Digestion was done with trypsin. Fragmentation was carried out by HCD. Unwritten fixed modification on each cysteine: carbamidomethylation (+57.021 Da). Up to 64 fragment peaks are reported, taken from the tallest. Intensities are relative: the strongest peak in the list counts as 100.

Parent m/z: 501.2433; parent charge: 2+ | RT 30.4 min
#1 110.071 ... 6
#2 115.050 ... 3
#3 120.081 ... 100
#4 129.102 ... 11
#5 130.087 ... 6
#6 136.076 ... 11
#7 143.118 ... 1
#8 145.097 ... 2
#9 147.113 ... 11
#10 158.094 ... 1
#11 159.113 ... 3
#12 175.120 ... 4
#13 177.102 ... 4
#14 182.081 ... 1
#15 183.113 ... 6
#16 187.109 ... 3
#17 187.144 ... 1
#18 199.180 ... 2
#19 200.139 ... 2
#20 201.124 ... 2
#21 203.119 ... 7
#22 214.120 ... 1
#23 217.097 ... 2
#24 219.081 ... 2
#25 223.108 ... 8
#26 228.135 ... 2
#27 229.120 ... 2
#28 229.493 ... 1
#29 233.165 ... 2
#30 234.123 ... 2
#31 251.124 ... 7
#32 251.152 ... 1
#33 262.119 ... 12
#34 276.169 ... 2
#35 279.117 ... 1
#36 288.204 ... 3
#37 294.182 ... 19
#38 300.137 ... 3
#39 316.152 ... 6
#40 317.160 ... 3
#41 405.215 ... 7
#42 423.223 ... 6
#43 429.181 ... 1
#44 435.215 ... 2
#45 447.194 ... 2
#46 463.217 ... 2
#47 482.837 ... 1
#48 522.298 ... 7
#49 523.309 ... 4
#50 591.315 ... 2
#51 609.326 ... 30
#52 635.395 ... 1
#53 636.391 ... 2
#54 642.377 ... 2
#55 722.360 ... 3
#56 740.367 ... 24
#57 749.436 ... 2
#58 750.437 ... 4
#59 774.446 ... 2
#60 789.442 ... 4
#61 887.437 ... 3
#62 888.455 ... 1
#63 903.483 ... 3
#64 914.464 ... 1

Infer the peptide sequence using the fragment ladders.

The precursor is at m/z 501.2433, its charge is 2+, and its neutral mass is 1000.472 Da.

The y ions, taken from the C-terminus, build up from water plus a proton (19.018):
y1 147.113: +128.095 = K
y2 294.182: +147.069 = F
y3 423.223: +129.041 = E
y4 522.298: +99.075 = V
y5 609.326: +87.028 = S
y6 740.367: +131.041 = M
y7 887.437: +147.070 = F
Intact peptide (MH+) less the final y ion: 114.04 = maybe N, or G + G

The b ladder begins at 1.007 (a proton) and is read from the N-terminus:
b(n) 115.050: +114.043 = maybe N, or G + G
b(n) 262.119: +147.069 = F

These singly charged ions give only part of the sequence: [gap 114.043]FMSVEFK.

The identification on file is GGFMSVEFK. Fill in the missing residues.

Gap 114.043 -> GG (114.043)
Total: 1000.469 Da calculated, 1000.472 Da from the precursor.

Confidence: 0.99
Explained peaks:
b2 115.05
imm. F 120.08
y1-H2O 129.10
y1-NH3 130.09
y1 147.11
int. SV-CO 159.11
int. SV 187.11
int. VE-CO 201.12
int. MS 219.08
int. VE 229.12
a3 234.12
int. FM-CO 251.12
b3 262.12
y2-H2O 276.17
int. FM 279.12
y2 294.18
int. SVE 316.15
y3-H2O 405.22
y3 423.22
y7-H2O^2+ 435.22
int. MSVE 447.19
int. SVEF 463.22
y4 522.30
y5-H2O 591.32
y5 609.33
y6-H2O 722.36
y6 740.37
y7 887.44